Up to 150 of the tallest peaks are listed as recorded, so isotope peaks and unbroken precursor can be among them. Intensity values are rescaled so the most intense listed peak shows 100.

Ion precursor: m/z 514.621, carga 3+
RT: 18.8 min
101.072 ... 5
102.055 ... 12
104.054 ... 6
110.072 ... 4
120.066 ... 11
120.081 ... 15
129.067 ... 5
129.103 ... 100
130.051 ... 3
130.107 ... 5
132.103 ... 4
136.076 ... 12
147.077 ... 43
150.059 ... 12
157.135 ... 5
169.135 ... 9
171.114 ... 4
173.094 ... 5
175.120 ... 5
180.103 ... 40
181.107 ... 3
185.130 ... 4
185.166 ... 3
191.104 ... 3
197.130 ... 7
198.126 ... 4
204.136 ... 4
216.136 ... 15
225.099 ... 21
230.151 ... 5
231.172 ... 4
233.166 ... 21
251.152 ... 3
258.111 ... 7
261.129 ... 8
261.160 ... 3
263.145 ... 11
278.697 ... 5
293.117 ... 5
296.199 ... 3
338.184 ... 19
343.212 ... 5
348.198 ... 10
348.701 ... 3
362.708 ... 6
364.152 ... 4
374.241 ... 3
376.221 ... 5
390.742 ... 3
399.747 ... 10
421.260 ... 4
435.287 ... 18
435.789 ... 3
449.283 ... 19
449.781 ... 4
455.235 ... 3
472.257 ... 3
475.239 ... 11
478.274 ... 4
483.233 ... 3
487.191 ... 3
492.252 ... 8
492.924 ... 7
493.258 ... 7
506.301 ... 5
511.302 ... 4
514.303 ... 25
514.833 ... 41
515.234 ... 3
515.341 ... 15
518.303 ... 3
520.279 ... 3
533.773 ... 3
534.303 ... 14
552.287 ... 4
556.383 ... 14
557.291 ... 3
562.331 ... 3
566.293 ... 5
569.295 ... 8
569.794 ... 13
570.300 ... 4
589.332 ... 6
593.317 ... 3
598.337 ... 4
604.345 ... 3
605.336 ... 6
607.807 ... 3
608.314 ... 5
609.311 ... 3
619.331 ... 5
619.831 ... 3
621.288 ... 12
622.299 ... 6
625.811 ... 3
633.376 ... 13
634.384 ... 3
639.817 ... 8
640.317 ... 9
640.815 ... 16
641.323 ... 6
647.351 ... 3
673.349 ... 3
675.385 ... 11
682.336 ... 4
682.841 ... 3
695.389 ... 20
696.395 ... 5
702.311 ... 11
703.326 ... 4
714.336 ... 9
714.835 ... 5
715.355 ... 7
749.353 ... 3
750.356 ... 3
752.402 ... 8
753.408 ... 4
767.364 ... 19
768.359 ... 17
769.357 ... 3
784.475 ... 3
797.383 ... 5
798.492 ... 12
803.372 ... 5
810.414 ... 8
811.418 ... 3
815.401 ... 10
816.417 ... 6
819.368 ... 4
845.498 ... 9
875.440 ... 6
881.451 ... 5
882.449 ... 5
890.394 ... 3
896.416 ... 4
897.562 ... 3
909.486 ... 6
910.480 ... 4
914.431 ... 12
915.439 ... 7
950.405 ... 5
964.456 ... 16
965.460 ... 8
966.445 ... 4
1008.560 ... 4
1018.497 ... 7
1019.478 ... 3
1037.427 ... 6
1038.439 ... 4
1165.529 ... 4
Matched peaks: 204.14 -> y2+, 374.24 -> y4+, 511.30 -> y5+, 598.34 -> y6+, 695.39 -> y7+, 348.20 -> y7++, 810.41 -> y8+, 909.49 -> y9+, 1008.56 -> y10+, 225.10 -> b2+, 338.18 -> b3+, 534.30 -> b5+, 633.38 -> b6+, 129.10 -> y1-H2O+, 110.07 -> imm H, 130.11 -> y1-H2O+ 13C, 348.70 -> y7++ 13C, 634.38 -> b6+ 13C, 696.40 -> y7+ 13C, 811.42 -> y8+ 13C
Best candidate: SHLPVVVDPSHGIGK
P(correct): 90%
Elemental formula: C69H112N20O20
Monoisotopic mass: 1540.8362 Da
Matched intensity: 21%
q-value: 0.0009
Protein match: 3-deoxy-D-arabinoheptulosonate-7-phosphate synthase (SAMN02745219_02016, A0A1M6HH23)
Residues the ladder does not order: S1-H2, P4-V5, G12-I13, G14-K15

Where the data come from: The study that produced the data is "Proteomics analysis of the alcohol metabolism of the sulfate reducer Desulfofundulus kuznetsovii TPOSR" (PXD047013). The sample was sourced from Desulfofundulus sp. TPOSR. Conditions of this sample: strain: TPOSR (DSM 110707); genome: GCF_011393055.1; material: cells; treatment: methanol (20 mM) as electron donor; time: mid-exponential phase. Digestion enzyme: trypsin. The fragmentation method was HCD, and the measurements were made on Orbitrap Exploris 480.